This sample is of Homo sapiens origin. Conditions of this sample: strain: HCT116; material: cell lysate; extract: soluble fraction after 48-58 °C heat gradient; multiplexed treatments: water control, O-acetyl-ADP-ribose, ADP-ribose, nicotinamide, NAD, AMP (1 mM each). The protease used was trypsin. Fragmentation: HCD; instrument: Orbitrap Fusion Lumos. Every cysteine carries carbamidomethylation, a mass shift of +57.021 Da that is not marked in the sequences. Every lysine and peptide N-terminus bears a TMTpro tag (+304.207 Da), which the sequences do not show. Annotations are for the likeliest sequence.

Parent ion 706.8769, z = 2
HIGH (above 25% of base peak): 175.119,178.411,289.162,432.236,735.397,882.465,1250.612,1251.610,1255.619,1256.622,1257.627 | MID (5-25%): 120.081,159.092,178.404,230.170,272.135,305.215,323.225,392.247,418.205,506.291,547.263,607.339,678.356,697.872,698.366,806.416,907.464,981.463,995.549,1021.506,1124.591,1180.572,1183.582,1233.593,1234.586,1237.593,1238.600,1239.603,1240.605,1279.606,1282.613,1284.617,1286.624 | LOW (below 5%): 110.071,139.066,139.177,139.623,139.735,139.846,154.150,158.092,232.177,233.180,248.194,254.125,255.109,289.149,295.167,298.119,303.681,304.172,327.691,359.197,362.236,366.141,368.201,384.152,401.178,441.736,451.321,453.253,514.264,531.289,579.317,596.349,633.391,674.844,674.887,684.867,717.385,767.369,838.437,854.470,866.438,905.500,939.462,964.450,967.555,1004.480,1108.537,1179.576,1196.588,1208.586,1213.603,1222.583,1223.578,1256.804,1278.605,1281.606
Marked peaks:
m/z 289.162: y2
m/z 175.119: y1
m/z 735.397: b4
m/z 882.465: b5
m/z 995.549: b6
m/z 1124.591: b7
m/z 272.135: y2-NH3
m/z 698.366: parent-NH3²⁺
m/z 1021.506: y8
m/z 697.872: parent-H2O²⁺
m/z 120.081: immonium F
m/z 607.339: b3
m/z 907.464: y7
m/z 392.247: b1
m/z 418.205: y3
m/z 506.291: b2
m/z 678.356: y5
m/z 305.215: intact tag
m/z 806.416: y6
m/z 854.470: a5
m/z 531.289: y4
m/z 1004.480: y8-NH3
m/z 158.092: y1-NH3
m/z 401.178: y3-NH3
m/z 514.264: y4-NH3
m/z 967.555: a6
m/z 717.385: b4-H2O
Top candidate: SNTQFIENR (firm)
Elemental formula: C54[13C]7H98N16[15N]2O20
Monoisotopic mass: 1411.7380 Da
Explained intensity: 27%
Bond coverage: 8 of 8
Stretches of unproven order: none